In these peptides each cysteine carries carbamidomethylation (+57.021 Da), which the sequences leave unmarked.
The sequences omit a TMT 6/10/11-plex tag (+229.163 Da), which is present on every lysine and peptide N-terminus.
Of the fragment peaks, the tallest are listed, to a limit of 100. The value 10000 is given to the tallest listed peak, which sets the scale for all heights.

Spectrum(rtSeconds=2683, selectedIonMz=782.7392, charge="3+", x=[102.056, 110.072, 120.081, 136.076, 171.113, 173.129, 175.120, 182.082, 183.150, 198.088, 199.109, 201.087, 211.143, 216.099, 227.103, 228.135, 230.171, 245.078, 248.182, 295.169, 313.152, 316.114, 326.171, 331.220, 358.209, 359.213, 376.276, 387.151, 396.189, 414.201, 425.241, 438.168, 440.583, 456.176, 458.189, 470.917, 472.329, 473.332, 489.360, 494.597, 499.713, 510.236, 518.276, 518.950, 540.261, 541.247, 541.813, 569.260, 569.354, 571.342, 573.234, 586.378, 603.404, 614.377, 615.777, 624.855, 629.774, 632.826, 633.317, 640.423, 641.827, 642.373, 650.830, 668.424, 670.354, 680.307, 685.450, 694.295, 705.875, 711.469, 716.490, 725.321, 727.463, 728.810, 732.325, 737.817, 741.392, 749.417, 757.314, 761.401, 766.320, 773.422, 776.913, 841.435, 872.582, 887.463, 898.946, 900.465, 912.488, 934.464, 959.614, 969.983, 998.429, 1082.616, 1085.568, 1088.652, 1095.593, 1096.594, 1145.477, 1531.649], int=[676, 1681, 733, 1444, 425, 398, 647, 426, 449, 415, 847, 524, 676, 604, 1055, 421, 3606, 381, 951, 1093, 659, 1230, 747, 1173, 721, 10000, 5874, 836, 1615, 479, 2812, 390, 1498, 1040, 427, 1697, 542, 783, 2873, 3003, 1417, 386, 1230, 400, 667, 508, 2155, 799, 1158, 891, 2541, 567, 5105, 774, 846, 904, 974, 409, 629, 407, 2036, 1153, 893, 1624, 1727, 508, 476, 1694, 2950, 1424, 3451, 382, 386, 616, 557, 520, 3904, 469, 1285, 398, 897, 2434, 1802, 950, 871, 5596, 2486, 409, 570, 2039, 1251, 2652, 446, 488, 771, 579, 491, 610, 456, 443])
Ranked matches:
1. ERPAAAVSAPCAAAEDAAILY: 0.99
PTMs: only the fixed ones | Elemental formula: C99[13C]4H165N26[15N]O33S | Mass error: +3.0 ppm | Bond coverage: 12 of 20 | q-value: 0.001 | Peptide ends: one end was not made by the enzyme | Order not fixed by the main ion series: R2-A9, P10-C11
Fragment annotation:
| m/z | ion |
|---|---|
| 182.082 | y1 |
| 295.169 | y2 |
| 359.213 | b1 |
| 1082.616 | b9 |
| 541.813 | b9(2+) |
| 670.354 | b11(2+) |
| 705.875 | b12(2+) |
| 741.392 | b13(2+) |
| 776.913 | b14(2+) |
| 841.435 | b15(2+) |
| 898.946 | b16(2+) |
| 934.464 | b17(2+) |
| 969.983 | b18(2+) |
| 331.220 | a1 |
| 316.114 | internal AED |
| 387.151 | internal AAED |
| 102.056 | immonium E |
| 136.076 | immonium Y |
| 230.171 | intact tag |

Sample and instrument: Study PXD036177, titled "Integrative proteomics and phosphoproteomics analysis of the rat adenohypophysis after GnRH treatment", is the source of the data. Material from Rattus norvegicus was analysed. Enzyme used for proteolysis: trypsin. Instrument: Q Exactive HF, HCD.